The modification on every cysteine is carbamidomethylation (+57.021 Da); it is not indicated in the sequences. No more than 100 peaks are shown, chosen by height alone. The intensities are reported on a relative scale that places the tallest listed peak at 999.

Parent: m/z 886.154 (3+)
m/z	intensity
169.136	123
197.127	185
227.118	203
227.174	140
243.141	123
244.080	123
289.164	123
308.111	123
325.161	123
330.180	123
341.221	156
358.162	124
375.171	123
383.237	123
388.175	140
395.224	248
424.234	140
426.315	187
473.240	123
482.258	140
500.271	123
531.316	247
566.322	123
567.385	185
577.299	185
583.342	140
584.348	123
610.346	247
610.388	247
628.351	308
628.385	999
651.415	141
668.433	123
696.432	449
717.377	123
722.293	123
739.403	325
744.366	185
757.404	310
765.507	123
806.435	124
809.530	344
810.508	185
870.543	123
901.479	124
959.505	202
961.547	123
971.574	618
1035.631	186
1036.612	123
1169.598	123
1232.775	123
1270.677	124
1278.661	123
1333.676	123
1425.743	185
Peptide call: LLLAGVEIPEPVFFCTIEPPSLSK, good
PTMs: only the fixed ones
Elemental formula: C125H198N26O35S
Calculated monoisotopic mass: 2655.4234 Da
Cleavages seen: 6 of 23
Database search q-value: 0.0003
Organism: Homo sapiens
Ions assigned:
- 531.316: y5
- 757.404: y7
- 1278.661: y11
- 227.174: b2
- 567.385: b6
- 696.432: b7
- 610.346: y6-H2O
- 739.403: y7-H2O
- 668.433: a7

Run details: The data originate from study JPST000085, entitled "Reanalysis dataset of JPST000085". The sample was taken from Homo sapiens. Experimental condition: strain: 585A1 induced pluripotent stem cell line; material: cells. Cleaved with trypsin. The experiment used TripleTOF 5600 as its mass spectrometer.